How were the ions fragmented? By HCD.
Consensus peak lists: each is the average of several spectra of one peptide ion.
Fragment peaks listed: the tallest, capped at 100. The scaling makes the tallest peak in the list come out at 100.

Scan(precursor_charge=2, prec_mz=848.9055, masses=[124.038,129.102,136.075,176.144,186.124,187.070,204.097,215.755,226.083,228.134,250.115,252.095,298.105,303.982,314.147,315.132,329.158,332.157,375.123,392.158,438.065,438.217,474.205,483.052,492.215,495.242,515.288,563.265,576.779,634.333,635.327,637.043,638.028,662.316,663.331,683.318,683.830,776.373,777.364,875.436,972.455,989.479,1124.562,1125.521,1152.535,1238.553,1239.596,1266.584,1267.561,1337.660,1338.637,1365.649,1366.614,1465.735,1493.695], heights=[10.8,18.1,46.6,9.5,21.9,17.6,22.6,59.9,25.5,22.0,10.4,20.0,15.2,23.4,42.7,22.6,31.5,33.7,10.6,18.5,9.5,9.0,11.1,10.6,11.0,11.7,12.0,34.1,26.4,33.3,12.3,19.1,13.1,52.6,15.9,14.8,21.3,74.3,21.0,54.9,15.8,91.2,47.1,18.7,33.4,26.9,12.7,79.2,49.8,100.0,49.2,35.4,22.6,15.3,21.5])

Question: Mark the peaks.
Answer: imm(Y) = 136.075 | y2-NH3 = 187.070 | y2 = 204.097 | int(VQ) = 228.134 | y3-H2O = 314.147 | y3-NH3 = 315.132 | b3 = 329.158 | y3 = 332.157 | int(NYN) = 392.158 | b8(2+) = 438.217 | b4-H2O = 474.205 | b4 = 492.215 | b9(2+) = 495.242 | b5 = 563.265 | b10(2+) = 576.779 | a6 = 634.333 | a6 iso1 = 635.327 | b6 = 662.316 | b12(2+) = 683.318 | b12(2+) iso1 = 683.830 | b7 = 776.373 | b7 iso1 = 777.364 | b8 = 875.436 | b9-NH3 = 972.455 | b9 = 989.479 | b10 = 1152.535 | b11 = 1266.584 | a12 = 1337.660 | b12 = 1365.649 | b13 = 1493.695

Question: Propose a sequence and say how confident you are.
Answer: RGDYAVNVNYNVQNA (firm, 99%)

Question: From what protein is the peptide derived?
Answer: Membrane protein insertase YidC (yidC, P25714), residues 169 to 183.

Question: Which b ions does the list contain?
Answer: b3, b4, b5, b6, b7, b8, b9, b10, b11, b12 and b13.